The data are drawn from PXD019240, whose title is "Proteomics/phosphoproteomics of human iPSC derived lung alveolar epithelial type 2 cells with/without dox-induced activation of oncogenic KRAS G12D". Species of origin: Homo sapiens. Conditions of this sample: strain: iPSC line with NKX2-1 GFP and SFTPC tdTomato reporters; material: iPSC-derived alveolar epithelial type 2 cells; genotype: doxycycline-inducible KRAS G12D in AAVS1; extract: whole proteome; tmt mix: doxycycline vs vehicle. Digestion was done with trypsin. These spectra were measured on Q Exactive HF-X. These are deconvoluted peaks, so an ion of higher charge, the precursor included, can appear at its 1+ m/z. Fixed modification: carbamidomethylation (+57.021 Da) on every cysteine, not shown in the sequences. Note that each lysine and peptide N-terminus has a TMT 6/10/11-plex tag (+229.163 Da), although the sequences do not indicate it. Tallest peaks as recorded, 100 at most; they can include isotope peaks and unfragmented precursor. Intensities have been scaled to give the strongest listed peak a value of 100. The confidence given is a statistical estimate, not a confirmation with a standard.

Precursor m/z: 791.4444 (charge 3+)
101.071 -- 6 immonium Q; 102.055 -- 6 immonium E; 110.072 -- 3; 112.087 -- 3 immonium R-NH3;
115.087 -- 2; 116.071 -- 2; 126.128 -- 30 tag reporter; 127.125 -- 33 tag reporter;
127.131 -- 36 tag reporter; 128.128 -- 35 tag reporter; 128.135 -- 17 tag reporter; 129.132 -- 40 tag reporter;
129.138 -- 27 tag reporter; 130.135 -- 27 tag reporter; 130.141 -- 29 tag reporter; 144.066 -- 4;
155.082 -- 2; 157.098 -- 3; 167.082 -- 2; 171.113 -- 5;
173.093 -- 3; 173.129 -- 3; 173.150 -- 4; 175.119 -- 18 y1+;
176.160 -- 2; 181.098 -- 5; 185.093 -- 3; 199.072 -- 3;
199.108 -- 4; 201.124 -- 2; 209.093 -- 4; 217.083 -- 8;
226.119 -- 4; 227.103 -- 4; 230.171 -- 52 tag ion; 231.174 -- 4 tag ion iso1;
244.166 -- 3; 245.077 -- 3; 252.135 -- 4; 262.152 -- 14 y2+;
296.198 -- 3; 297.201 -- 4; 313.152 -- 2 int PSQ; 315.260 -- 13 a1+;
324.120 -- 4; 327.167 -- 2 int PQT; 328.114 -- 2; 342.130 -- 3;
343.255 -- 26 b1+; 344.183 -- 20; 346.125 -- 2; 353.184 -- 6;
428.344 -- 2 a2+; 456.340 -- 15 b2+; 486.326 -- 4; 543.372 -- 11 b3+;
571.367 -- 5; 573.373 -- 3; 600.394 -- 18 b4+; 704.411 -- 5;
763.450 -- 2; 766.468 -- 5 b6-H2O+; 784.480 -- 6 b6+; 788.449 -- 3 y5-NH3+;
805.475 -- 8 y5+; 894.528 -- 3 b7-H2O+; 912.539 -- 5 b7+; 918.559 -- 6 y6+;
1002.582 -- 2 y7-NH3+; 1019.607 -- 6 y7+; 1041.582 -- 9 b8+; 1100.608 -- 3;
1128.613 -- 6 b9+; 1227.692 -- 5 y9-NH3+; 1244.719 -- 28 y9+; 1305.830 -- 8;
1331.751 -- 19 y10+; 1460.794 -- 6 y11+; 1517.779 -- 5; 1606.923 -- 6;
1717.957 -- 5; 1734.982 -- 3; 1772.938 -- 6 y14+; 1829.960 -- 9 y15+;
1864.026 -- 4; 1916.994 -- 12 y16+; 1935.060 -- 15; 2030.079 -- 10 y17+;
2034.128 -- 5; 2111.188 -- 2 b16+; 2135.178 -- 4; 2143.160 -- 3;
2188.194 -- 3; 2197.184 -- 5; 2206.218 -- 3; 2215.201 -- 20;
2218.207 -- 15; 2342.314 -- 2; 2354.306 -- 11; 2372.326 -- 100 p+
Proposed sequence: LLSGPSQESPQTLGKESR (firm, 99%)
PTMs: only the fixed ones
Monoisotopic mass: 2371.3113 Da
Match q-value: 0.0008
Taxon: Homo sapiens
Precursor neutral mass: 2371.311 Da
Order taken from the database: P5-S6, P10-Q11, G14-E16